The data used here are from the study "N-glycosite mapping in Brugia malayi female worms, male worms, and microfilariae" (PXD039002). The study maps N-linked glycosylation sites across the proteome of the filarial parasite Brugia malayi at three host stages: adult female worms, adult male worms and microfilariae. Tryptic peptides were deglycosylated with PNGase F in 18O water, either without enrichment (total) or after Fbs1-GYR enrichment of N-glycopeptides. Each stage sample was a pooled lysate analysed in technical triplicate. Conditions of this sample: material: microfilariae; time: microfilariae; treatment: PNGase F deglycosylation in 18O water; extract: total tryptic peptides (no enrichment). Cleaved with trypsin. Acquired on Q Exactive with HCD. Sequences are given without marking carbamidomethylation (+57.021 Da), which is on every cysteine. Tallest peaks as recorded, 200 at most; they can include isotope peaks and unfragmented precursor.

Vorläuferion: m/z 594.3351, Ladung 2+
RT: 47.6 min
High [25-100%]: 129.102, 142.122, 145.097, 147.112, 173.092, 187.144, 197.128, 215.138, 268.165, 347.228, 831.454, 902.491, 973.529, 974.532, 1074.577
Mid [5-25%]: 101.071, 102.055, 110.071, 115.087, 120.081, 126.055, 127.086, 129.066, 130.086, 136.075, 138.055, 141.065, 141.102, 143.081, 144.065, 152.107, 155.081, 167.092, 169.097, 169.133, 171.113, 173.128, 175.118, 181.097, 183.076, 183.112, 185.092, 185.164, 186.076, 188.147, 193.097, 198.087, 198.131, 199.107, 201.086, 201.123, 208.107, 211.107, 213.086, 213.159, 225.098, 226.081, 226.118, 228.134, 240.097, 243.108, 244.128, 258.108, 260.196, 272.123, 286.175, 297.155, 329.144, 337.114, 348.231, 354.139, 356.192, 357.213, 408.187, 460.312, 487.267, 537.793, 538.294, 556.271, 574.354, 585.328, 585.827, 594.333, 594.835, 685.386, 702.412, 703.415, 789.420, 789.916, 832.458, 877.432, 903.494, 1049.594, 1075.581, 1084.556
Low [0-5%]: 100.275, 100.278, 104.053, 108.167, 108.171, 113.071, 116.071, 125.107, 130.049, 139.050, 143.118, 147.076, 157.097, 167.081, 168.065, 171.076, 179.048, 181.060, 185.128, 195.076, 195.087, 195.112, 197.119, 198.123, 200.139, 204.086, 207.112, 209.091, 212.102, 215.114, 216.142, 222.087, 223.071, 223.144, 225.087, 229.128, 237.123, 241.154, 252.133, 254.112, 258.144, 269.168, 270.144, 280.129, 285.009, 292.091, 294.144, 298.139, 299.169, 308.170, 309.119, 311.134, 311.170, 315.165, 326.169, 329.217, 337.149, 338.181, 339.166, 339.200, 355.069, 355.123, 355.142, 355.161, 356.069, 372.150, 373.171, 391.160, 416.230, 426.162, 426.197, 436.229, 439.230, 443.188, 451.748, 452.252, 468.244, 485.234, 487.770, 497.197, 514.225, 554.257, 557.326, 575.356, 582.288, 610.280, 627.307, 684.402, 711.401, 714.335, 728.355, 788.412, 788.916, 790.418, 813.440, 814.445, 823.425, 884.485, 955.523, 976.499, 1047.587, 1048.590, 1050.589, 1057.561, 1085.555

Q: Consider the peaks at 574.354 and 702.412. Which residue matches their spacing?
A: That is a gap of 128.058, so it matches glutamine (Q) (residue mass 128.059).

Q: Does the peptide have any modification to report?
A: Nope.

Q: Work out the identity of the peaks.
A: 147.11 [y1 +K] | 260.20 [y2 +L] | 347.23 [y3 +S] | 460.31 [y4 +L] | 574.35 [y5 +N] | 702.41 [y6 +Q] | 831.45 [y7 +E] | 416.23 [y7++] | 902.49 [y8 +A] | 451.75 [y8++] | 973.53 [y9 +A] | 487.27 [y9++] | 1074.58 [y10 +T] | 537.79 [y10++] | 215.14 [b2 +IT] | 286.18 [b3 +A] | 357.21 [b4 +A] | 728.36 [b7 +EQN] | 129.10 [y1-H2O] | 130.09 [y1-NH3] | 329.22 [y3-H2O] | 557.33 [y5-NH3] | 684.40 [y6-H2O] | 685.39 [y6-NH3] | 813.44 [y7-H2O] | 884.49 [y8-H2O] | 955.52 [y9-H2O] | 197.13 [b2-H2O] | 268.17 [b3-H2O] | 339.20 [b4-H2O] | 468.24 [b5-H2O] | 823.43 [b8-H2O] | 187.14 [a2] | 585.33 [precursor-H2O++] | 594.33 [precursor++] | 115.09 [internal AA-CO] | 143.08 [internal AA] | 145.10 [internal TA-CO] | 155.08 [internal TA-H2O] | 173.09 [internal TA] | 173.13 [internal LS-CO] | 183.08 [internal AE-H2O] | 183.11 [internal LS-H2O] | 200.14 [internal NL-CO] | 201.09 [internal AE] | 201.12 [internal LS] | 215.11 [internal QN-CO] | 226.12 [internal TAA-H2O] | 228.13 [internal NL] | 240.10 [internal EQ-H2O] | 243.11 [internal QN] | 244.13 [internal TAA] | 254.11 [internal AAE-H2O] | 258.11 [internal EQ] | 272.12 [internal AAE] | 297.16 [internal NLS-H2O] | 311.13 [internal AEQ-H2O] | 315.17 [internal NLS] | 329.14 [internal AEQ] | 354.14 [internal EQN-H2O] | 356.19 [internal QNL] | 372.15 [internal EQN] | 373.17 [internal TAAE] | 443.19 [internal AEQN] | 485.23 [internal EQNL] | 101.07 [imm Q] | 102.06 [imm E] | 188.15 [a2 13C] | 198.13 [b2-H2O 13C] | 216.14 [b2 13C] | 269.17 [b3-H2O 13C] | 348.23 [y3 13C] | 355.14 [internal EQN-H2O 13C] | 452.25 [y8++ 13C] | 487.77 [y9++ 13C] | 538.29 [y10++ 13C] | 575.36 [y5 13C] | 585.83 [precursor-H2O++ 13C] | 594.84 [precursor++ 13C] | 703.42 [y6 13C] | 814.45 [y7-H2O 13C] | 832.46 [y7 13C] | 903.49 [y8 13C] | 974.53 [y9 13C] | 1075.58 [y10 13C]

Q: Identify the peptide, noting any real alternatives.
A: ITAAEQNLSLK
Match confidence: confident

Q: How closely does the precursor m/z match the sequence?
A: That is an error of -0.1 ppm, since the calculated m/z is 594.3352.

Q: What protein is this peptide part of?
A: Moesin/ezrin/radixin homolog 1 (Bma-erm-1, A0A0K0J3J0), residues 498 to 508.